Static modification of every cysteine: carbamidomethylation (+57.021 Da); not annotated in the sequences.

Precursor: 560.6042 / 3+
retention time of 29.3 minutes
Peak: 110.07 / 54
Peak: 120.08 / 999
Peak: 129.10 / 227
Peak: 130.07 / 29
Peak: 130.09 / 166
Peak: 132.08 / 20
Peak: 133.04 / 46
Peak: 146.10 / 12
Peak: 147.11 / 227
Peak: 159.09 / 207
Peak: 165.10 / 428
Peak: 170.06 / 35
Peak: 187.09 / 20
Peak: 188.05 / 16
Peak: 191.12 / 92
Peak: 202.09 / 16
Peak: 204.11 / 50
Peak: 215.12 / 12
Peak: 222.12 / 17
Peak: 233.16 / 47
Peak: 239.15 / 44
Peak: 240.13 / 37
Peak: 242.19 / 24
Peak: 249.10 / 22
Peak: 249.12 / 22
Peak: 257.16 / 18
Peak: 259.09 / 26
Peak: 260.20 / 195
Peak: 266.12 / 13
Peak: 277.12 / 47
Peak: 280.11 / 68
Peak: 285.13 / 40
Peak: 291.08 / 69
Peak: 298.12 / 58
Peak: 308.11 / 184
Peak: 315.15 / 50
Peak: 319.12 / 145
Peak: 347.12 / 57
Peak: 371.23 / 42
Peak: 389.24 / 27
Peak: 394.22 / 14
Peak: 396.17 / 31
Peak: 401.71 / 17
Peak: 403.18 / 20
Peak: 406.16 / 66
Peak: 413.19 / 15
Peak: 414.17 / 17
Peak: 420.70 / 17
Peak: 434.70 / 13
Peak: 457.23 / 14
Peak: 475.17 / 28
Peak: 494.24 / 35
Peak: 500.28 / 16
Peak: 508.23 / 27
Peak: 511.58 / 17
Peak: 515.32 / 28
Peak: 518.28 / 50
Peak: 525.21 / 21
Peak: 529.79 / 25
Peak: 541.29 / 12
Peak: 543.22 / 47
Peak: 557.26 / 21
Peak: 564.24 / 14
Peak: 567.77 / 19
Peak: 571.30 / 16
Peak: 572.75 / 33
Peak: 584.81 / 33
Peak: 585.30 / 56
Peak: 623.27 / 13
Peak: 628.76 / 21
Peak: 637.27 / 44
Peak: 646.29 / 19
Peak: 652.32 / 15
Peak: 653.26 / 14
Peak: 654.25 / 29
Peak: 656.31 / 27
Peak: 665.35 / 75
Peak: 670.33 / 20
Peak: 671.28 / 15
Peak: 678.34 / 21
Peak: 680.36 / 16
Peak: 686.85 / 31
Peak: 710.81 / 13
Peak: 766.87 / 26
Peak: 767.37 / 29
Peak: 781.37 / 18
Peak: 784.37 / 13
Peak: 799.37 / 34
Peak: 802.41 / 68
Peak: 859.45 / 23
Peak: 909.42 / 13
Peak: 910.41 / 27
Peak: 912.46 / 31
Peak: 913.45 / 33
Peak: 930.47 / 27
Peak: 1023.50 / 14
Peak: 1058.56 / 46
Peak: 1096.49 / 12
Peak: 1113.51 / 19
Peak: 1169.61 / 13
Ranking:
- FCWQKQHFEEIK | almost certain
Formula: C78H110N20O20S
Calculated mass: 1678.7926 Da
Intensity explained: 68%
Peak labels:
imm. F: 120.08
y1: 147.11
y1-H2O: 129.10
imm. W: 159.09
y2: 260.20
b2: 308.11
y1-NH3: 130.09
int CW-CO: 319.12
y5: 665.35
a2: 280.11
y6: 802.41
int FEE: 406.16
int CW: 347.12
y9-NH3 2+: 585.30
imm. H: 110.07
int WQ: 315.15
y4: 518.28
int FE: 277.12
int HFEE: 543.22
y8: 1058.56
imm. C(cam): 133.04
y3-H2O: 371.23
int HF: 285.13
y7-NH3: 913.45
y9-H2O 2+: 584.81
y7-H2O: 912.46
y10 2+: 686.85
y11 2+ 13C: 767.37
int CWQ: 475.17
b7 2+: 508.23
y3: 389.24
y7: 930.47
y11 2+: 766.87
int EE: 259.09
y8 2+: 529.79
y2-H2O: 242.19
int FE-CO: 249.12
y10-NH3 2+: 678.34
b9 2+: 646.29
y6 2+: 401.71
y11 3+: 511.58
int WQKQ: 571.30
int QHF: 413.19
y7-NH3 2+: 457.23
int KQH: 394.22
int QH: 266.12
b10 2+: 710.81
int KQHF: 541.29

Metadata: Conditions of this sample: run type: standard. The fragmentation method was HCD. Sample: chemically synthesised peptides.